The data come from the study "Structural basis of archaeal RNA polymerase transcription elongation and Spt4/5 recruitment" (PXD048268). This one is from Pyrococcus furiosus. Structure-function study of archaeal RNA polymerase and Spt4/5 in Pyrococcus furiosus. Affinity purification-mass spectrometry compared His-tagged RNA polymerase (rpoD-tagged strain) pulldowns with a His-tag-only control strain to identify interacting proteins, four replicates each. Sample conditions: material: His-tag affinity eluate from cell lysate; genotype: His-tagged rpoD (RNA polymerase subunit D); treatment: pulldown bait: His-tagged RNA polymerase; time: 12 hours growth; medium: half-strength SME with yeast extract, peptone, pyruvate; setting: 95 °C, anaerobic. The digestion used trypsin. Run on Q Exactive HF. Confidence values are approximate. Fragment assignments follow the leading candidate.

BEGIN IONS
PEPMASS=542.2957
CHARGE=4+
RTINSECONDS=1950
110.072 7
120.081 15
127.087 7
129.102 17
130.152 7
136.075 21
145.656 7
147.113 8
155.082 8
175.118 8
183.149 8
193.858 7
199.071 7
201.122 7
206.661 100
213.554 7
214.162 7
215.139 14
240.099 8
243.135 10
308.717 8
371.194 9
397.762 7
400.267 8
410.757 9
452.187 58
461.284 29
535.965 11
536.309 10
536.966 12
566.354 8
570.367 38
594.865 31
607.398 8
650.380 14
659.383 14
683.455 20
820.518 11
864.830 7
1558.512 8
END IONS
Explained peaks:
* 110.072 = Imm-H
* 127.087 = int GP-CO
* 136.075 = Imm-Y
* 155.082 = int GP
* 175.118 = y(1)
* 215.139 = a(2)
* 243.135 = b(2)
* 371.194 = b(3)
* 400.267 = y(3)
* 410.757 = y(7)(2+)
* 461.284 = y(8)(2+)
* 566.354 = y(10)(2+)
* 570.367 = y(5)
* 594.865 = y(11)(2+)
* 650.380 = y(12)-H2O(2+)
* 659.383 = y(12)(2+)
* 683.455 = y(6)
* 820.518 = y(7)
Leading candidate: LEQYSEVEGPITHLAVKPR
Match probability: 99%
Matched intensity: 44%
Bond coverage: 11 of 18
Organism: Pyrococcus furiosus
Measured neutral mass: 2165.154 Da
Residues the ladder does not order: L1-E2, Y4-V7, P10-I11, A15-V16, K17-P18